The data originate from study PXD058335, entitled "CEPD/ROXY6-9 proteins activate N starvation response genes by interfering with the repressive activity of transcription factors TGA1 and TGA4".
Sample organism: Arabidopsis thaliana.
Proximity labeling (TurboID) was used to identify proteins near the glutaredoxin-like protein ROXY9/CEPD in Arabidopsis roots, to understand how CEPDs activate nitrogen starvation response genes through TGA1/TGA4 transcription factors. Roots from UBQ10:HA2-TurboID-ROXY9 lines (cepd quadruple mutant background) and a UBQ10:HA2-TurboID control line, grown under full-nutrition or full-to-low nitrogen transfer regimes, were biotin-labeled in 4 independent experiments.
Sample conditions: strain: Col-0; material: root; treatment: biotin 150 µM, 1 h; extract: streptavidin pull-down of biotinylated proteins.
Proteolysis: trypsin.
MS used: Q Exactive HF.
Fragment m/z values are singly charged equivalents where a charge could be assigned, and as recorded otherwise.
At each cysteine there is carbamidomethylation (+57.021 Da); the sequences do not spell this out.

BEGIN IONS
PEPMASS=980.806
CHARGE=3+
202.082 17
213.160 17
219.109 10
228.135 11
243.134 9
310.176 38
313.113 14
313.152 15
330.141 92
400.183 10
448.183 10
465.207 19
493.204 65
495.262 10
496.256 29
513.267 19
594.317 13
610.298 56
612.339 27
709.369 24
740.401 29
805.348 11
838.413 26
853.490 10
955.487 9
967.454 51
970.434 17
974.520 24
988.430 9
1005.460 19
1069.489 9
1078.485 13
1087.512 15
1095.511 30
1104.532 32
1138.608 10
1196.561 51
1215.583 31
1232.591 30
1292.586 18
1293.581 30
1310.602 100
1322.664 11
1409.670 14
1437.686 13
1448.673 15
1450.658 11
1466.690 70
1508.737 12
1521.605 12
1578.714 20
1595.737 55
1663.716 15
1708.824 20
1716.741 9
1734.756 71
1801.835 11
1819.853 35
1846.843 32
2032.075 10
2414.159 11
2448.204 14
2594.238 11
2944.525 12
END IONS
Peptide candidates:
1) SNQYPNTSLVQIEGVNTQEEVNWYK [firm, 99%]
Modifications: none
Chemical formula: C129H194N34O45
Matched intensity: 74%
Bond coverage: 19 of 24
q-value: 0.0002
Precursor neutral mass: 2939.396 Da
Identified fragments:
- 1310.602: y10+
- 330.141: b3+
- 1466.690: y12+
- 493.204: b4+
- 610.298: y4+
- 1595.737: y13+
- 967.454: y7+
- 1196.561: y9+
- 310.176: y2+
- 1819.853: y15-NH3+
- 1104.532: b10+
- 1095.511: y8+
- 1232.591: b11+
- 1293.581: y10-NH3+
- 496.256: y3+
- 612.339: int(PNTSLV)
- 838.413: y6+
- 709.369: y5+
- 1708.824: y14+
- 1578.714: y13-NH3+
- 465.207: a4+
- 1005.460: b9+
- 513.267: int(PNTSL)
- 1292.586: y10-H2O+
- 202.082: b2+
- 213.160: int(LV)
- 1087.512: b10-NH3+
- 1448.673: y12-H2O+
- 313.152: int(PNT)
- 2448.204: y21+
- 313.113: b3-NH3+
- 1409.670: y11+
- 1078.485: y8-NH3+
- 805.348: b7+
- 228.135: int(VQ)
- 2594.238: y22-NH3+
- 400.183: int(PNTS)
- 988.430: b9-NH3+
- 243.134: int(IE)